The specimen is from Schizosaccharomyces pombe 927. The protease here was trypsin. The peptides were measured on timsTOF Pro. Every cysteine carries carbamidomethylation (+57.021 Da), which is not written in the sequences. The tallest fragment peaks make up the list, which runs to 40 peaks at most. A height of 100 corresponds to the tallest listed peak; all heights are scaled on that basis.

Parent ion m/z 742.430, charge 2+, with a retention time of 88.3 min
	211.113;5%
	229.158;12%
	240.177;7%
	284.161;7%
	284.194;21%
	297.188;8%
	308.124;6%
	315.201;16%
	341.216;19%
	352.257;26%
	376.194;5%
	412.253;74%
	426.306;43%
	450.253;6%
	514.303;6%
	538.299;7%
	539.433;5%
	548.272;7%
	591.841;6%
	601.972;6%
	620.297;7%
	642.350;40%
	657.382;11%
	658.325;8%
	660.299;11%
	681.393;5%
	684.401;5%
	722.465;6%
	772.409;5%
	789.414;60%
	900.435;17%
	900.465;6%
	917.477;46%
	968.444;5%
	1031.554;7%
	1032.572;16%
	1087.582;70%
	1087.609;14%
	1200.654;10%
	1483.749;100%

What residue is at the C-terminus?
K = lysine.

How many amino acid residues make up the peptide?
Its length is 14 residues.

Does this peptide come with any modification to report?
Modifications to report: none.

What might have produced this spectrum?
GLLLGLQFTEPPAK (0.99)

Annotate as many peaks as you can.
| m/z | ion |
|---|---|
| 284.19 | b3 |
| 315.20 | y3 |
| 412.25 | y4 |
| 591.84 | y11-H2O²⁺ |
| 642.35 | y6 |
| 657.38 | y12²⁺ |
| 789.41 | y7 |
| 900.44 | y8-NH3 |
| 917.48 | y8 |
| 1087.58 | y10 |
| 1200.65 | y11 |

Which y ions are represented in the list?
y3, y4, y6, y7, y8, y10, y11 and y12.

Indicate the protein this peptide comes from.
Probable acetylornithine aminotransferase, mitochondrial (arg1, O74548), residues 379 to 392.

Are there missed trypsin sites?
None were missed.

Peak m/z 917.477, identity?
The peak at m/z 917.477 is y8: the last 8 residues (QFTEPPAK), charge 1+.